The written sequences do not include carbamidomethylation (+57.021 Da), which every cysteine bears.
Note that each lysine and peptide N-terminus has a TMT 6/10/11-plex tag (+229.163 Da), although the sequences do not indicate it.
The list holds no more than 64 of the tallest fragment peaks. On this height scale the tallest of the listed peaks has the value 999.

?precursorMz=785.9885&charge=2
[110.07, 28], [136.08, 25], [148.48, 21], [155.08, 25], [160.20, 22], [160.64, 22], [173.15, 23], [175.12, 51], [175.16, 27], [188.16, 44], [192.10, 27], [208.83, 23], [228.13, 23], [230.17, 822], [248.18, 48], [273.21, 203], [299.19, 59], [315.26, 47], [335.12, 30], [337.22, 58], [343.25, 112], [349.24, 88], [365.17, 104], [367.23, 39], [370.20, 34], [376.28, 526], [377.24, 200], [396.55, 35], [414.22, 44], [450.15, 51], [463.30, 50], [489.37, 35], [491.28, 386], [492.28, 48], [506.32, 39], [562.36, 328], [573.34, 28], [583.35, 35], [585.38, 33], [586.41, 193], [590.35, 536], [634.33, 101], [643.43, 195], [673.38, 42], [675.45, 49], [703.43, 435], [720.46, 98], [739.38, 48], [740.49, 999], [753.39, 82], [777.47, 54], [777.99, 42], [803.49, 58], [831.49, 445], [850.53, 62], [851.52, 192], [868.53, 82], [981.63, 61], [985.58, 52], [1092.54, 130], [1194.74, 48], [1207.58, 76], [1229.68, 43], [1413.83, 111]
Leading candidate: FNVIQPGPIK (near certain, 99%)
Mods: only the fixed ones
Elemental formula: C69[13C]8H125N15[15N]2O17
Calculated monoisotopic mass: 1569.9648 Da
Intensity explained: 68%
Source protein: 2,4-dienoyl-CoA reductase [(3E)-enoyl-CoA-producing], mitochondrial (DECR1, Q16698)
Precursor neutral mass: 1569.962 Da
Fragment ions: 376.28 (y1+); 586.41 (y3+); 643.43 (y4+); 740.49 (y5+); 981.63 (y7+); 1194.74 (y9+); 377.24 (b1+); 491.28 (b2+); 590.35 (b3+); 703.43 (b4+); 831.49 (b5+); 851.52 (y6-NH3+); 349.24 (a1+); 562.36 (a3+); 777.47 (p-NH3++); 155.08 (int. PG); 230.17 (cleaved tag)

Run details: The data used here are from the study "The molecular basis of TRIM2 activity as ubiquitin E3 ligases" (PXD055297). The study covers Homo sapiens and Mus musculus. Sample conditions: method: TMT isobaric labelling, high pH reversed-phase fractionation, nanoLC-MS/MS DDA; fraction: fraction 7. For digestion, trypsin was used. Note that fragmentation was by HCD.